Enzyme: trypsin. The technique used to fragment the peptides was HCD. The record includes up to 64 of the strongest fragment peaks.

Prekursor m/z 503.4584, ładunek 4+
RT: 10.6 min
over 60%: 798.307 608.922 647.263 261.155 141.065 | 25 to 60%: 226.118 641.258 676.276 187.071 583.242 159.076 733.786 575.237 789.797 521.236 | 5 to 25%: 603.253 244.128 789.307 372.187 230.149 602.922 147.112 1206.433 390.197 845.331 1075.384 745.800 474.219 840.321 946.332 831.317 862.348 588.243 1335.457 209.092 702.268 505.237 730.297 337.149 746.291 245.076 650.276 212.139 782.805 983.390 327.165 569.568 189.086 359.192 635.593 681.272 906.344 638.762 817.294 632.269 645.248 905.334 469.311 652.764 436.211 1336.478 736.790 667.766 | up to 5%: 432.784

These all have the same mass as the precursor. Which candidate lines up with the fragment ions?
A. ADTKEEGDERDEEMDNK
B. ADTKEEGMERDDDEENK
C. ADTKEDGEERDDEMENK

Candidate C.

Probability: 99%
Labelled peaks: 147.112 -> y1 | 261.155 -> y2 | 390.197 -> y3 | 521.236 -> y4 | 650.276 -> y5 | 583.242 -> y9(2+) | 676.276 -> y11(2+) | 733.786 -> y12(2+) | 798.307 -> y13(2+) | 862.348 -> y14(2+) | 575.237 -> y14(3+) | 608.922 -> y15(3+) | 647.263 -> y16(3+) | 187.071 -> b2 | 681.272 -> b12(2+) | 745.800 -> b13(2+) | 244.128 -> y2-17 | 372.187 -> y3-18 | 632.269 -> y5-18 | 638.762 -> y10-18(2+) | 667.766 -> y11-17(2+) | 789.307 -> y13-18(2+) | 789.797 -> y13-17(2+) | 736.790 -> b13-18(2+) | 159.076 -> a2 | 212.139 -> internal TK-18 | 230.149 -> internal TK | 245.076 -> internal ED | 359.192 -> internal TKE | 474.219 -> internal DTKE